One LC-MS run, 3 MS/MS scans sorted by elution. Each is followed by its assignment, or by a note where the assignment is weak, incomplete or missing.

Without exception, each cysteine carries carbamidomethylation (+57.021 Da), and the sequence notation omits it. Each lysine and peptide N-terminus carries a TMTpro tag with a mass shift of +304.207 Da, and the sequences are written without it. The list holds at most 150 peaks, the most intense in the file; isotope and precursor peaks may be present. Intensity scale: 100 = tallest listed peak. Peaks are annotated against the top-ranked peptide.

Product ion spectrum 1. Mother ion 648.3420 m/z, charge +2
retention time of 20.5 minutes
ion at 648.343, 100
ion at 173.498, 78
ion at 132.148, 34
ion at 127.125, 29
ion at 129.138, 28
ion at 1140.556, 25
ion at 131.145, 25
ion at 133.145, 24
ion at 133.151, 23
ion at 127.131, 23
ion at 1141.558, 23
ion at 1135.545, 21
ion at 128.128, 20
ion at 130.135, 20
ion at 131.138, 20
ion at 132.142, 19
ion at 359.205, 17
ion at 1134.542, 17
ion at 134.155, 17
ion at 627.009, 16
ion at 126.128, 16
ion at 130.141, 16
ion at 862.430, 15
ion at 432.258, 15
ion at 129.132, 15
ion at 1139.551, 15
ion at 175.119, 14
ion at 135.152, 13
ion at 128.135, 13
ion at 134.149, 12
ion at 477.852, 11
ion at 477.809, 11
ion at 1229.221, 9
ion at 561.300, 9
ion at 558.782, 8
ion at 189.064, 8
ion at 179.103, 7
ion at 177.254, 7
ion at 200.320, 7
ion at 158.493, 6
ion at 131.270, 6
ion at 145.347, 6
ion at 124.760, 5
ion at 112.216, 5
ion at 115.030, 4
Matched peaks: 175.119 -> y1 +R, 432.258 -> y4 +VSA, 561.300 -> y5 +E, 862.430 -> y8 +TAE, 648.343 -> prec++, 126.128 -> tag reporter, 127.125 -> tag reporter, 127.131 -> tag reporter, 128.128 -> tag reporter, 128.135 -> tag reporter, 129.132 -> tag reporter, 129.138 -> tag reporter, 130.135 -> tag reporter, 130.141 -> tag reporter, 131.138 -> tag reporter, 131.145 -> tag reporter, 132.142 -> tag reporter, 132.148 -> tag reporter, 133.145 -> tag reporter, 133.151 -> tag reporter, 134.149 -> tag reporter, 134.155 -> tag reporter, 135.152 -> tag reporter
Suggested sequence: ETAEEVSAR
Confidence: fairly high
Cleavages seen: 4 of 8
Observed mass: 1294.669 Da

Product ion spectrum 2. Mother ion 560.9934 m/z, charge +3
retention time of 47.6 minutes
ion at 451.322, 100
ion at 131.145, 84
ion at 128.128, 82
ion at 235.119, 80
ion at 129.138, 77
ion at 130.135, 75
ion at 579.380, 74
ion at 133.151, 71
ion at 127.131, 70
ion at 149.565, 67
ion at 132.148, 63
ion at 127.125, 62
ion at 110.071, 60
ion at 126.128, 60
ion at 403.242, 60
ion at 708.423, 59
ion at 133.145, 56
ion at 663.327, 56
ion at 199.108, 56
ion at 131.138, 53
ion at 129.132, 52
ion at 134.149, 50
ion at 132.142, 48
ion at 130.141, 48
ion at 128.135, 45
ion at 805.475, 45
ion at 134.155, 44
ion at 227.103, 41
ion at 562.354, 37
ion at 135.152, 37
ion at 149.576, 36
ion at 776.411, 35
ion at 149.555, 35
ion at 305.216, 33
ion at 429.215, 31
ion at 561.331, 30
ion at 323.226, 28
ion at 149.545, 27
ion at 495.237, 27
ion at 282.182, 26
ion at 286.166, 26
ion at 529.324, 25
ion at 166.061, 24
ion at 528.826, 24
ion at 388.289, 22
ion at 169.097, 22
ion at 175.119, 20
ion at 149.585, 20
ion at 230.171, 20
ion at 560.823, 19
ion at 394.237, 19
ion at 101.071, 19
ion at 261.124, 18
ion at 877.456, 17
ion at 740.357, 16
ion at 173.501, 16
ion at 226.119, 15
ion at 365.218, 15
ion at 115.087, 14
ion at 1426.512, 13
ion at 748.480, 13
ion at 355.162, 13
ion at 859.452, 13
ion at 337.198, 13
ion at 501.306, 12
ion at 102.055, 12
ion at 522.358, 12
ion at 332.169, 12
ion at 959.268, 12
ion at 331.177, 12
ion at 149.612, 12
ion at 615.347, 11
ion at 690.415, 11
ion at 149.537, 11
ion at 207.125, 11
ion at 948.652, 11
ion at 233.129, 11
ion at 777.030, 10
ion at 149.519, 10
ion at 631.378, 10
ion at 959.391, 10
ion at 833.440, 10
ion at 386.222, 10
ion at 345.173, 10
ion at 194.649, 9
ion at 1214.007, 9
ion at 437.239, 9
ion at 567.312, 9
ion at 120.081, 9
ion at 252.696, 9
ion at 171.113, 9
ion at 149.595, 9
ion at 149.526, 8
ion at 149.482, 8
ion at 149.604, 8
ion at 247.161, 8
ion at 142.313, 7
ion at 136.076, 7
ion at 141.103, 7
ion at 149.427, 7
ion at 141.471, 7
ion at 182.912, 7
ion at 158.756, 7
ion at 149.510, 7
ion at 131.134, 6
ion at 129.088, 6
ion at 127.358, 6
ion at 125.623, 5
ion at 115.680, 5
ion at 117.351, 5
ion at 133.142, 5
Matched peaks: nothing assigned
Suggested sequence: unidentified
Observed mass: 1679.958 Da

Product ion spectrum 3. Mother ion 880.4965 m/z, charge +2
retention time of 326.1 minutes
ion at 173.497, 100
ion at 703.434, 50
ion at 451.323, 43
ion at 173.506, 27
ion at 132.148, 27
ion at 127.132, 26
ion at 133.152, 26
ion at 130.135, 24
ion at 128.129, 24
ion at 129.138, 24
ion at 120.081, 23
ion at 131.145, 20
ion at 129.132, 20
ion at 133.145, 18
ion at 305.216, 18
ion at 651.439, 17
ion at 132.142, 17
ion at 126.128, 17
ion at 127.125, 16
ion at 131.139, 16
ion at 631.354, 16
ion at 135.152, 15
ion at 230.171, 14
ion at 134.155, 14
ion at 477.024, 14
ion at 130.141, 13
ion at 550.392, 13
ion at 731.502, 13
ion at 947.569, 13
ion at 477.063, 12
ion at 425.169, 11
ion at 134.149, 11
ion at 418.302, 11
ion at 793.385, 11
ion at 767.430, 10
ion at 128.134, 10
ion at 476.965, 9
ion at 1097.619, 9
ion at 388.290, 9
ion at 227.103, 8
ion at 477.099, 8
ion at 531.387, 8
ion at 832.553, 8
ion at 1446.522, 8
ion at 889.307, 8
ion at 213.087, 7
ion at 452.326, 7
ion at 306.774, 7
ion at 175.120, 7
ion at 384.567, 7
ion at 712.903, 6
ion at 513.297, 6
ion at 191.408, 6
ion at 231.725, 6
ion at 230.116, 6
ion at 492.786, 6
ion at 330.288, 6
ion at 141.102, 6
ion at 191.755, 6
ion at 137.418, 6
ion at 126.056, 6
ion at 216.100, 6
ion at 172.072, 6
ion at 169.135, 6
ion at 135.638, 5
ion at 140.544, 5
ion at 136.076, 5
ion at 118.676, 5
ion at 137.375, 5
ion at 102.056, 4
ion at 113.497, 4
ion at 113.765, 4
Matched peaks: nothing assigned
Suggested sequence: unknown
Observed mass: 1758.978 Da

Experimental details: Biological source: Mus musculus. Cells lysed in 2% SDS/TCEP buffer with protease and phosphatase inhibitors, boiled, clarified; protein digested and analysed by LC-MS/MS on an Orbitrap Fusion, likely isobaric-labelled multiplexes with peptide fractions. enzyme=trypsin. MS instrument: Orbitrap Fusion | fragmentation: HCD.